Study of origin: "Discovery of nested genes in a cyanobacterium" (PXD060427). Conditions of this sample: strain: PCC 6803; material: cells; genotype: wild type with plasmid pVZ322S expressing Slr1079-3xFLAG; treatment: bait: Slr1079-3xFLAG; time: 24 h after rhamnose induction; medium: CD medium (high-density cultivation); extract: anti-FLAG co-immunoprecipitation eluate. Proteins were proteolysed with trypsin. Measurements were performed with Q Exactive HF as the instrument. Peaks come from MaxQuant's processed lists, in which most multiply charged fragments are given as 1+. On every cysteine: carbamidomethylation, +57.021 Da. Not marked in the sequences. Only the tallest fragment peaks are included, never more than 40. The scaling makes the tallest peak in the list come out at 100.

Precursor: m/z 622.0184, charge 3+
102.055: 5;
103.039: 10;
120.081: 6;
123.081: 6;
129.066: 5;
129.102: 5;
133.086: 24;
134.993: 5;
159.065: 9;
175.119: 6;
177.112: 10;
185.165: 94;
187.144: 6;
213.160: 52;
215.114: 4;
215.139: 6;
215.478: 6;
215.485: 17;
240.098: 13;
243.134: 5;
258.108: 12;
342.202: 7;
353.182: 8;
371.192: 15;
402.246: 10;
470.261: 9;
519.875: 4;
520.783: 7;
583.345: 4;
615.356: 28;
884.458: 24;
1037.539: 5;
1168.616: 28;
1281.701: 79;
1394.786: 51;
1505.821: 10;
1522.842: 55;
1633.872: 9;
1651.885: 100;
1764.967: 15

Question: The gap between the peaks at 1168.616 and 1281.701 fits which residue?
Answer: A residue mass of 113.084, that of leucine or isoleucine (L/I), matches the observed gap of 113.085.

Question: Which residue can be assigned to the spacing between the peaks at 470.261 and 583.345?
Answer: Peak-to-peak difference 113.084; matches leucine or isoleucine (L/I), residue mass 113.084.

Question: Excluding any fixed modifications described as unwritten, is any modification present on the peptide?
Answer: Nope.

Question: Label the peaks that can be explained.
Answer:
y1+ +R	175.119
y4+ +VAG	402.246
y6+ +NV	615.356
y9+ +PGD	884.458
y10++ +R	520.783
y11+ +Q	1168.616
y12+ +I	1281.701
y13+ +I	1394.786
y14+ +Q	1522.842
y15+ +E	1651.885
y16+ +L	1764.967
b2+ +VL	213.160
b3+ +E	342.202
b4+ +Q	470.261
b5+ +I	583.345
y2-NH3+	215.114
y14-NH3+	1505.821
y15-H2O+	1633.872
a2+	185.165
internal AG	129.066
internal LE-CO	215.139
internal EQ-H2O	240.098
internal LE	243.134
internal EQ	258.108
internal LEQ-H2O	353.182
internal LEQ	371.192
imm E	102.055

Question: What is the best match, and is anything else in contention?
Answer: VLEQIIQRPGDNVVAGR, very high, 99%

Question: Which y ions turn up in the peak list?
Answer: y1, y4, y6, y9, y10, y11, y12, y13, y14, y15 and y16.

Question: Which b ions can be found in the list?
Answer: b2, b3, b4 and b5.